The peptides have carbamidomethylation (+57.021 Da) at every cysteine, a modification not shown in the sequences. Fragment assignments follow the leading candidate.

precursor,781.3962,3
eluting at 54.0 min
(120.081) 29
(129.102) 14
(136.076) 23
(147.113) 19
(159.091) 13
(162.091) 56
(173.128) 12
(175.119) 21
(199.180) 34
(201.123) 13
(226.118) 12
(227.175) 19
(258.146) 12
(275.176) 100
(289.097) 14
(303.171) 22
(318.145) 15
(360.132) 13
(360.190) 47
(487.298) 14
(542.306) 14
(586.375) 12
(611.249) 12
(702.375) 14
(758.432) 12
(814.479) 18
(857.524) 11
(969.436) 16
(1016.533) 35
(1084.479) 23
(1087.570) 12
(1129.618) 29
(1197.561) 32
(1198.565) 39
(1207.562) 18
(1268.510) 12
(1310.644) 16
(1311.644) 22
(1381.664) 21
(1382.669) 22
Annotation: 147.113: y1, 969.436: y8, 1084.479: y9, 1197.561: y10, 1310.644: y11, 1381.664: y12, 303.171: b2, 360.190: b3, 129.102: y1-H2O, 258.146: y2-H2O, 542.306: b5-H2O, 275.176: a2, 360.132: internal CQA, 136.076: imm(Y), 1198.565: y10+i, 1311.644: y11+i, 1382.669: y12+i
Candidate peptides: {"(+26)-LYGISLCQAILDETKGDYEK": "tentative, 40%", "none of these": "tentative, 60%"}
Precursor neutral mass: 2341.167 Da

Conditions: Organism of origin: Bos taurus. Recorded for this sample: strain: Holstein; material: rumen epithelium. Proteins were proteolysed with trypsin. Mass spectrometer Q Exactive HF, fragmentation HCD.